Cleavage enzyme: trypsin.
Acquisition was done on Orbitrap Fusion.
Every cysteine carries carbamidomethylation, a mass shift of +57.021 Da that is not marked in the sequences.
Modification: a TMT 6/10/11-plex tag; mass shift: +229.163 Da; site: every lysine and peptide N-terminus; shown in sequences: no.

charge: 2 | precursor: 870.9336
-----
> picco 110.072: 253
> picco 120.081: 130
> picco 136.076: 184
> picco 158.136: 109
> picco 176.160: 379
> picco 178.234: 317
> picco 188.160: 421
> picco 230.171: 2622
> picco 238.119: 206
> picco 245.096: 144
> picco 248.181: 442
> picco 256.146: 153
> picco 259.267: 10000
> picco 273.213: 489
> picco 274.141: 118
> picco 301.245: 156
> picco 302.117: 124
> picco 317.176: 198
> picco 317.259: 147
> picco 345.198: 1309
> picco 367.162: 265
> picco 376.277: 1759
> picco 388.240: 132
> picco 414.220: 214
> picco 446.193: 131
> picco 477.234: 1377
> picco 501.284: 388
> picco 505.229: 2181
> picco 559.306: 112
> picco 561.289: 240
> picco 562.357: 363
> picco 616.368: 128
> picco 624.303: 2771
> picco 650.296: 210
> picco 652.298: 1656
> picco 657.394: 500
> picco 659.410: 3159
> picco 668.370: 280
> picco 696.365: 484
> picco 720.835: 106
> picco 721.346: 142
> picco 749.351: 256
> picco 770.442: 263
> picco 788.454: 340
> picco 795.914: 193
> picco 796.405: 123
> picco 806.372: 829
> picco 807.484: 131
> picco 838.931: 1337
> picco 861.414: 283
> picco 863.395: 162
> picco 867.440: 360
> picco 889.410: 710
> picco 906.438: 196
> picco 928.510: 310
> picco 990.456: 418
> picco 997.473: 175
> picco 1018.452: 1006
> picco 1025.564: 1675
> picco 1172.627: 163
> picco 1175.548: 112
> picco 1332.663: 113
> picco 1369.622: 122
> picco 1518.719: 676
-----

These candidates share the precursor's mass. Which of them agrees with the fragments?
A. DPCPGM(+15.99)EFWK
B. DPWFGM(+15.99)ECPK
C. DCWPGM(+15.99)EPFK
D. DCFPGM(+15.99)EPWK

Answer: D
b and y ions with a match: 4 for A, 3 for B, 3 for C and 9 for D.

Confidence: 0.90
Assigned peaks:
imm(F)	120.08
cleaved tag	230.17
internal-PGM(+15.99)	302.12
b1	345.20
y1	376.28
a2	477.23
b2	505.23
y2	562.36
a3	624.30
b3	652.30
y3	659.41
b4	749.35
y4-H2O	770.44
y4	788.45
b5	806.37
precursor-CH4SO^2	838.93
b6-CH4SO	889.41
y6-CH4SO	928.51
b7-CH4SO	1018.45
y7-CH4SO	1025.56
y8-CH4SO	1172.63
y9-CH4SO	1332.66